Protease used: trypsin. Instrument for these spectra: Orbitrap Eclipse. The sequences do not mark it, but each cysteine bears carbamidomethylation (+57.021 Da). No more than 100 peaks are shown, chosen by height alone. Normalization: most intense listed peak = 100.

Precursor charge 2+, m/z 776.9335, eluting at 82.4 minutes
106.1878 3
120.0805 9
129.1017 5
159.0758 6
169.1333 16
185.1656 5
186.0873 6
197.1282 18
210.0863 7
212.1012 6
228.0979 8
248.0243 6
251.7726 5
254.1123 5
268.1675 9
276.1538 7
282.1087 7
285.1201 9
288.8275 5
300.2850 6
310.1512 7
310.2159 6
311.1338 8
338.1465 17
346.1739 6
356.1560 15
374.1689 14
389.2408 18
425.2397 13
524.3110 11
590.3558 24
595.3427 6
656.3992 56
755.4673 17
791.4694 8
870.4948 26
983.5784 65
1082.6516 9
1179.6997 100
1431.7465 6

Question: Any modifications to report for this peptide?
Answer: No.

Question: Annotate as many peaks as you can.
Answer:
mz,ion
1179.6997,y11
983.5784,y9
656.3992,y6
870.4948,y8
590.3558,y11 2+
197.1282,int PV
389.2408,y3
755.4673,y7
169.1333,int PV-CO
356.1560,b5-H2O
374.1689,b5
425.2397,int PVLD
524.3110,int PVLDV
268.1675,int APV
285.1201,b4-H2O
1082.6516,y10
228.0979,b3-H2O
276.1538,y2
310.2159,int PVL
346.1739,a5
159.0758,int TG
129.1017,y1-H2O

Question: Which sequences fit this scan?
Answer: GSTGAPVLDVPAVLEK
Match confidence: 99%

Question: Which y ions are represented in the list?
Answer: y2, y3, y6, y7, y8, y9, y10 and y11.

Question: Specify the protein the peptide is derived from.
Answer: Uncharacterized protein (TGME49_234250, S8ETW5), residues 1180 to 1195.

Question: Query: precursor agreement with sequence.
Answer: Theoretical m/z 776.9327; mass error +1.0 ppm.